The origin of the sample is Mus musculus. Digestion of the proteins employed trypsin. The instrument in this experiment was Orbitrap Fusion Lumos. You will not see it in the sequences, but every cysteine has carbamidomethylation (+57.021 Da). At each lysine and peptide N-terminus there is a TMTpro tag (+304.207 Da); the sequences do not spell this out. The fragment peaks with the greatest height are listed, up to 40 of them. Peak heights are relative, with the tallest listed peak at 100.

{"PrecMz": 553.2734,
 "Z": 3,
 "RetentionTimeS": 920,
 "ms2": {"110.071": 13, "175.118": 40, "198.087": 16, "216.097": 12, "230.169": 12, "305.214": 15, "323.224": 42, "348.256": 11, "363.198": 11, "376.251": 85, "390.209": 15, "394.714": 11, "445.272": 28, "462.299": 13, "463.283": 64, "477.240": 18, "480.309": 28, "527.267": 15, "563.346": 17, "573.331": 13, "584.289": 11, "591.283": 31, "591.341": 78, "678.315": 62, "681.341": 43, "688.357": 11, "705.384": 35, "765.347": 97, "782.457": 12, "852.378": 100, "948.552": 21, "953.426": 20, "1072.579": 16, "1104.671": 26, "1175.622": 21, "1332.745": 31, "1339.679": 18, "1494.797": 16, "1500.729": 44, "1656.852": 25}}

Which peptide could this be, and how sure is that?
{"ASQNTSSSNNSTR": 0.99}

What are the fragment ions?
852.38 -> y8, 765.35 -> y7, 376.25 -> b1, 591.34 -> b3, 463.28 -> b2, 678.32 -> y6, 175.12 -> y1, 705.38 -> b4, 591.28 -> y5, 445.27 -> b2-18, 953.43 -> y9, 477.24 -> y4, 563.35 -> a3, 198.09 -> SQ-18 internal, 305.21 -> cleaved tag, 573.33 -> b3-18, 216.10 -> SQ internal, 363.20 -> y3, 688.36 -> b4-17, 348.26 -> a1

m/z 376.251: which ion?
Ion: b1. m/z: 376.251. Corresponds to the first residue (A), charge 1+.

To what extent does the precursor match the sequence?
Theory gives m/z 553.2735; the error is then -0.3 ppm.

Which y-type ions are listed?
y1, y3, y4, y5, y6, y7, y8 and y9.

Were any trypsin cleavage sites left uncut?
None.